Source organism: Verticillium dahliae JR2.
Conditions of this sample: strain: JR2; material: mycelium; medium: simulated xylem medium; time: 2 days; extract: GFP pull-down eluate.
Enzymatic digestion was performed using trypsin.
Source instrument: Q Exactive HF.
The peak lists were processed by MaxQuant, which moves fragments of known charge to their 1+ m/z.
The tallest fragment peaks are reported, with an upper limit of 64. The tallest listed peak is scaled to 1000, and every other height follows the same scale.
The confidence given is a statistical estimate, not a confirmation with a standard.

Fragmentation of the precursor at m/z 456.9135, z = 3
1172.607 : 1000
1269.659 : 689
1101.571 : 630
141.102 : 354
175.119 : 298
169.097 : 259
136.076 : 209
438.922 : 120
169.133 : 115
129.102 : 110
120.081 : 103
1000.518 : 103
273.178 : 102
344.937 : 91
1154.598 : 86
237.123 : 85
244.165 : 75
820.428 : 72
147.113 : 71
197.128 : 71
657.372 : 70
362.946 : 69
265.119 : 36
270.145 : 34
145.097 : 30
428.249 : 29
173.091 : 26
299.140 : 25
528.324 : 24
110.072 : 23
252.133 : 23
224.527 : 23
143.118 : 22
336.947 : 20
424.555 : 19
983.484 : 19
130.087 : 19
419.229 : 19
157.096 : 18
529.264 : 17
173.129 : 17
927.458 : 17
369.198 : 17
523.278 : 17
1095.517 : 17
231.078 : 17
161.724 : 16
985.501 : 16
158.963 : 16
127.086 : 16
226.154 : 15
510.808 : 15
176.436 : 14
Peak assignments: y9 at 1172.607, y10 at 1269.659, y8 at 1101.571, int. PA-CO at 141.102, y1 at 175.119, int. PA at 169.097, Y immonium at 136.076, a2 at 169.133, y7 at 1000.518, y4++ at 273.178, y9-H2O at 1154.598, int. TY-CO at 237.123, y6-NH3 at 820.428, b2 at 197.128, y5-NH3 at 657.372, int. TY at 265.119, int. PAT at 270.145, int. AT-CO at 145.097, int. AT at 173.091, y4-NH3 at 528.324, int. PAT-H2O at 252.133, y7-NH3 at 983.484, y6++ at 419.229
Best hit: VPATYYETLRR
Reliability: high
Mods: none
Elemental formula: C62H97N17O18
Matched intensity: 80%
Bond coverage: 7 of 10
Measured neutral mass: 1367.719 Da
Residues the ladder does not order: Y6-E7, T8-R10